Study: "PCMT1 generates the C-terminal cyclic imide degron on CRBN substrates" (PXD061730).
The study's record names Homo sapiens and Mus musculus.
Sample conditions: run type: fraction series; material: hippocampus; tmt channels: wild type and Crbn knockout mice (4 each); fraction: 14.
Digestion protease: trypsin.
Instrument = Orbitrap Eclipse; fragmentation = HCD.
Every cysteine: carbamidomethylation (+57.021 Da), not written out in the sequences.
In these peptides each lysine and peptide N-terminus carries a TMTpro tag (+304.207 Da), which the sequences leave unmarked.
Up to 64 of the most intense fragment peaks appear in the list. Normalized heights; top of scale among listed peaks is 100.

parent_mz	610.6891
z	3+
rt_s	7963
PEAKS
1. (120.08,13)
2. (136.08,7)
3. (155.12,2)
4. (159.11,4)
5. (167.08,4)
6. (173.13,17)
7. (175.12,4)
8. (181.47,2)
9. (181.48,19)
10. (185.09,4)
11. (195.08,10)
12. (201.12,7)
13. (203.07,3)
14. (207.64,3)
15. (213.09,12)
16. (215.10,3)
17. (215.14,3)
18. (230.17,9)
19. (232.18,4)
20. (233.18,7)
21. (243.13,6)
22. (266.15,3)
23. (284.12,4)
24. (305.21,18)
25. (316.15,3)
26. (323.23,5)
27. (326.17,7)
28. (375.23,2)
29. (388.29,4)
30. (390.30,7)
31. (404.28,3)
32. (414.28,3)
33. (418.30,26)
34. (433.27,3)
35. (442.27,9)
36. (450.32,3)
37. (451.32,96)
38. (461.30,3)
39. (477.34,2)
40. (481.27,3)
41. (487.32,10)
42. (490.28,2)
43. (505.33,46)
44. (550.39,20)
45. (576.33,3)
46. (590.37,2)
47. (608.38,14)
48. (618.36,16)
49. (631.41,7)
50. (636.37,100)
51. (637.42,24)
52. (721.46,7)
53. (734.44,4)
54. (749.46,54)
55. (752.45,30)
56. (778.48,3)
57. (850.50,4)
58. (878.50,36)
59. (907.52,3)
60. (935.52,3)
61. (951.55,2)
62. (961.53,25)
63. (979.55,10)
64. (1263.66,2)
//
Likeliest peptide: LSMLETVDSVK
Confidence: secure
Not ruled out: none found
PTMs: only the fixed ones
Error: -0.6 ppm
Intensity explained: 77%
Bond coverage: 10 of 10
Measured neutral mass: 1829.045 Da
Annotation: 636.37 -> b3+; 451.32 -> y1+; 749.46 -> b4+; 505.33 -> b2+; 878.50 -> b5+; 752.45 -> y4+; 418.30 -> b1+; 961.53 -> b6-H2O+; 637.42 -> y3+; 550.39 -> y2+; 305.21 -> intact tag; 173.13 -> internal TV-CO; 618.36 -> b3-H2O+; 608.38 -> a3+; 487.32 -> b2-H2O+; 979.55 -> b6+; 201.12 -> internal TV; 390.30 -> a1+; 721.46 -> a4+; 243.13 -> internal LE; 734.44 -> y4-H2O+; 850.50 -> a5+; 203.07 -> internal DS; 215.10 -> internal VD; 215.14 -> internal LE-CO; 316.15 -> internal TVD; 477.34 -> a2+; 951.55 -> a6+